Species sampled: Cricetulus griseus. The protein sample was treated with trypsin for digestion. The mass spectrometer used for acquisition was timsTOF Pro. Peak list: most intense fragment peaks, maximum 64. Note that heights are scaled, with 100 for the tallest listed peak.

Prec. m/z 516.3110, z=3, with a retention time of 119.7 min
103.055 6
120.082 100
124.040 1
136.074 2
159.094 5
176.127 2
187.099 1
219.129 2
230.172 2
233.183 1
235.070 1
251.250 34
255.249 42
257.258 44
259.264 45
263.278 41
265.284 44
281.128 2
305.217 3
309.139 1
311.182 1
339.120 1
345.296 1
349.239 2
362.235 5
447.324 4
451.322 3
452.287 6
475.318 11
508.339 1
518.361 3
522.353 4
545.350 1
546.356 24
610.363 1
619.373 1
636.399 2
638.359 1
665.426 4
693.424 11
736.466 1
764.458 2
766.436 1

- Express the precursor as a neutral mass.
  1545.911 Da, found by subtracting 1.00728 from the m/z and multiplying the difference by 3.

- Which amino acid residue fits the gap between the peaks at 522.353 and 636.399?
  The step is 114.046; asparagine (N) has residue mass 114.043 and matches it.

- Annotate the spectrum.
  - F immonium, 120.08
- b1, 362.24
- a2, 447.32
- y1, 451.32
- b2, 475.32
- a3, 518.36
- y2, 522.35
- b3, 546.36
- y3-NH3, 619.37
- y3, 636.40
- a4, 665.43
- b4, 693.42
- a5, 736.47
- b5, 764.46
- y4-NH3, 766.44

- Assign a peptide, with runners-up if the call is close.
  1. [+304.2071]-GIAFAFNAK[+304.2071] [99%]